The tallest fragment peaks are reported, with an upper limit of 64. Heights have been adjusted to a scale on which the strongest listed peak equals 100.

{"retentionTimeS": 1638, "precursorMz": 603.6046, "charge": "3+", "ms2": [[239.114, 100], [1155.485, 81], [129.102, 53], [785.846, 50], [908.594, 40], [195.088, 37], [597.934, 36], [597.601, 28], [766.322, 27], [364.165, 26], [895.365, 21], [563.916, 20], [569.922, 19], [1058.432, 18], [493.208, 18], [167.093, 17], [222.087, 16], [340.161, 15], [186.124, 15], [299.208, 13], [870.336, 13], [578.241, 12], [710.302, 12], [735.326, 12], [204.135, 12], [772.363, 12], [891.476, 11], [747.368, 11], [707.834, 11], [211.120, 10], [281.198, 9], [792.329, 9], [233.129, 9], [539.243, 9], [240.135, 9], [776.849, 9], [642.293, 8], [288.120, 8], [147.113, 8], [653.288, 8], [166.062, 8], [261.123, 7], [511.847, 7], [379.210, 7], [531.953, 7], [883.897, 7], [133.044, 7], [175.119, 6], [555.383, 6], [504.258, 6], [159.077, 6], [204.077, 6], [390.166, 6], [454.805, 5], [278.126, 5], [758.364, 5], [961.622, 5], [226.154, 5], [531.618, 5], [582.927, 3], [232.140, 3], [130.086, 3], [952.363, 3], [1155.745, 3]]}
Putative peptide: THTGEKPYEC(cam)LEC(cam)GK (85%)
Modified residues: carbamidomethylation on C10 and carbamidomethylation on C13; Calculated mass: 1807.7869 Da; Precursor error: +2.8 ppm; Bond coverage: 12 of 14; Precursor neutral mass: 1807.792 Da; Residues the ladder does not order: G4-E5, C10-L11
Labelled peaks: 129.102 (y(1)-H2O), 130.086 (y(1)-NH3), 133.044 (Imm-C(cam)), 147.113 (y(1)), 159.077 (internal-TG), 204.135 (y(2)), 211.120 (a(2)), 226.154 (internal-KP), 233.129 (internal-PY-CO), 239.114 (b(2)), 261.123 (internal-PY), 288.120 (internal-TGE), 340.161 (b(3)), 364.165 (y(3)), 390.166 (internal-PYE), 493.208 (y(4)), 569.922 (y(14)^3), 578.241 (y(9)^2), 597.601 (p-H2O^3), 597.934 (p-NH3^3), 642.293 (y(10)^2), 735.326 (y(12)^2), 766.322 (y(6)), 776.849 (y(13)-H2O^2), 785.846 (y(13)^2), 792.329 (internal-PYEC(cam)LE), 895.365 (y(7)), 1058.432 (y(8)), 1155.485 (y(9))
Probable co-eluting peptide: GKLPKQPVIVK/2 at m/z 603.90, with 186.124 (b(2)), 299.208 (b(3)), 555.383 (y(5)), 908.594 (y(8)), 961.622 (b(9))

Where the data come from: The biological source of the sample is Homo sapiens. The sample: strain: U2OS; treatment: untreated; time: 0 h; extract: His10-SUMO-2 conjugate purification (denaturing). The digestion used trypsin. Fragmented using HCD.